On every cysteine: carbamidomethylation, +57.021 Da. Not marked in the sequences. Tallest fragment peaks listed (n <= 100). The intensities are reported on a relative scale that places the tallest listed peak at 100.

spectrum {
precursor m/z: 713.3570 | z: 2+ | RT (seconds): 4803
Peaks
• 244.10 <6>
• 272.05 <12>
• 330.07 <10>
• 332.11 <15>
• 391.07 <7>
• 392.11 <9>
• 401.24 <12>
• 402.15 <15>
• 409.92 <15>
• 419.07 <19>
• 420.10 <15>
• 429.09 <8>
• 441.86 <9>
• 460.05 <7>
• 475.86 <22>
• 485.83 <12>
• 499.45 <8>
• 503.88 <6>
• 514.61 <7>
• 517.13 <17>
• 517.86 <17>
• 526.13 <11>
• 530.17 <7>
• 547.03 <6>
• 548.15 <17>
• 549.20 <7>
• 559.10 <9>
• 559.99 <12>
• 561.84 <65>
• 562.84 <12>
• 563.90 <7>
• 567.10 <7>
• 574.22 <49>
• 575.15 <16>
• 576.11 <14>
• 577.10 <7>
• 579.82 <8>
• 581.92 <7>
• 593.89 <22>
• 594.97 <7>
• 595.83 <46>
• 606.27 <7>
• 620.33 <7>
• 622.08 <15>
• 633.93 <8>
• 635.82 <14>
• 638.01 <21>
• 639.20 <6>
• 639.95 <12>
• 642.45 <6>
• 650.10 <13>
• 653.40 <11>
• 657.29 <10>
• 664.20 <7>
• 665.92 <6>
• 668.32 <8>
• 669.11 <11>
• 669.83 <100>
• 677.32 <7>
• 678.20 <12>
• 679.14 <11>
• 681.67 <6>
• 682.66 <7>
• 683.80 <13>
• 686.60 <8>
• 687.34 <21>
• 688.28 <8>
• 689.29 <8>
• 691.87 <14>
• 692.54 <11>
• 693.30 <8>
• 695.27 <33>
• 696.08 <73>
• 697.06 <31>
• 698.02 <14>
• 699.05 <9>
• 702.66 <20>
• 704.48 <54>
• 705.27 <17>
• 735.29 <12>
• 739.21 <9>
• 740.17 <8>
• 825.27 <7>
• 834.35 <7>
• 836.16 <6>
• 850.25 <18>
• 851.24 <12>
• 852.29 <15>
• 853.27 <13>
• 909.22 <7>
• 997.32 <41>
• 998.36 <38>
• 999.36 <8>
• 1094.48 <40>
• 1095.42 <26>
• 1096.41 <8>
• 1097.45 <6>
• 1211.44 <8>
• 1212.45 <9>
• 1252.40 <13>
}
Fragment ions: 402.15 is y3; 517.13 is y4; 574.22 is y5; 687.34 is y6; 850.25 is y7; 997.32 is y8; 1096.41 is y9; 1211.44 is y10; 606.27 is y10++; 330.07 is b3; 429.09 is b4; 739.21 is b6; 852.29 is b7; 909.22 is b8; 834.35 is b7-H2O; 548.15 is a5; 704.48 is parent-H2O++; 575.15 is y5 M+1; 688.28 is y6 M+1; 851.24 is y7 M+1; 1097.45 is y9 M+1
Proposed peptide: LTDVFM(diox)IGDVQR
ID confidence: high
Modified residues: dioxidation on M6
Calculated mass: 1424.6970 Da
Matched intensity: 23%
Taxon: Escherichia coli
Order not shown by the fragments: L1-T2, V10-R12

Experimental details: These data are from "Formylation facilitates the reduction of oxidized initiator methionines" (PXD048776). Organism: Escherichia coli. Conditions of this sample: method: C18 nanoLC, Orbitrap Fusion Lumos, positive mode, DDA CID. The digesting enzyme was trypsin. Fragmentation used: CID. Low-resolution MS/MS; allow 0.5 m/z on fragment masses.